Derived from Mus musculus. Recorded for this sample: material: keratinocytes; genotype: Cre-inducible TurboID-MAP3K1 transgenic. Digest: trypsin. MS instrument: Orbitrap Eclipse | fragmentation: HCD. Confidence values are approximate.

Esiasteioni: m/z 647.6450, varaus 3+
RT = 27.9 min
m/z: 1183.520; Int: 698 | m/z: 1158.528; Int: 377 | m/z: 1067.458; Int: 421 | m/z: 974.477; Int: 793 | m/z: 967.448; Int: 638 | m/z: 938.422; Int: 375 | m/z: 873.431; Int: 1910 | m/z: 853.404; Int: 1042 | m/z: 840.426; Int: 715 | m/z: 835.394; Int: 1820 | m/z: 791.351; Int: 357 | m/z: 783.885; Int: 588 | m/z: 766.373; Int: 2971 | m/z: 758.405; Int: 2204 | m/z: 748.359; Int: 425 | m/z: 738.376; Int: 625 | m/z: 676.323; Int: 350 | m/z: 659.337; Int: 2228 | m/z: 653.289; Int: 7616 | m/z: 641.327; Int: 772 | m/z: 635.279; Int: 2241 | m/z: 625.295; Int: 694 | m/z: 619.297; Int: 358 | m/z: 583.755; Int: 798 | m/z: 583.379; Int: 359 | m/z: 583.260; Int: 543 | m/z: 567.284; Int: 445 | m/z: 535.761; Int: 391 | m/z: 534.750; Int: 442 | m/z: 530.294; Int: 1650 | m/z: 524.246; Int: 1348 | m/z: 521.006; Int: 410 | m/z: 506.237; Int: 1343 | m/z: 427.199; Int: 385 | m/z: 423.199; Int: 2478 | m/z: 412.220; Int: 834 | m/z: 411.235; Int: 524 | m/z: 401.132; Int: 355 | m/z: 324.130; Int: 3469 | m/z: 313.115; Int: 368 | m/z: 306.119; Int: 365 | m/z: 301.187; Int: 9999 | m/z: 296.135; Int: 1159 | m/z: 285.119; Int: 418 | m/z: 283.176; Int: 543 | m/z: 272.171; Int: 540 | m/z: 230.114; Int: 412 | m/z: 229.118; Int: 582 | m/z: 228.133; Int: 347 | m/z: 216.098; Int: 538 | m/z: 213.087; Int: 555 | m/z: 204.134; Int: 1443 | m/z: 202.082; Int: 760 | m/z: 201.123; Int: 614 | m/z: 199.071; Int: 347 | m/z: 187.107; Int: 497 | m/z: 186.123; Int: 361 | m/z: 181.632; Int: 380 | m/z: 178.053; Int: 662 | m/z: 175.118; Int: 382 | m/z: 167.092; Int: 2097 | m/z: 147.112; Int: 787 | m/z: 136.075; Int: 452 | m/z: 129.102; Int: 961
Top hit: (+57.02)-HEVTEISNTDVETQPGK
Reliability: doubtful, 35%
Also possible: H(+57.02)EVTEISNTDVETQPGK [doubtful, 20%]; HE(+57.02)VTEISNTDVETQPGK [doubtful, 15%]
Fragment assignments (first sequence):
147.112: y1+
204.134: y2+
301.187: y3+
530.294: y5+
659.337: y6+
758.405: y7+
873.431: y8+
974.477: y9+
324.130: b2+
423.199: b3+
524.246: b4+
653.289: b5+
766.373: b6+
853.404: b7+
967.448: b8+
534.750: b9++
1183.520: b10+
129.102: y1-H2O+
186.123: y2-H2O+
187.107: y2-NH3+
283.176: y3-H2O+
411.235: y4-H2O+
412.220: y4-NH3+
641.327: y6-H2O+
535.761: y10-H2O++
1158.528: y11-NH3+
306.119: b2-H2O+
506.237: b4-H2O+
635.279: b5-H2O+
748.359: b6-H2O+
835.394: b7-H2O+
583.260: b10-H2O++
583.755: b10-NH3++
167.092: a1+
296.135: a2+
625.295: a5+
738.376: a6+
201.123: int(VT)
202.082: int(SN)
216.098: int(NT)
229.118: int(EV)
230.114: int(TQ)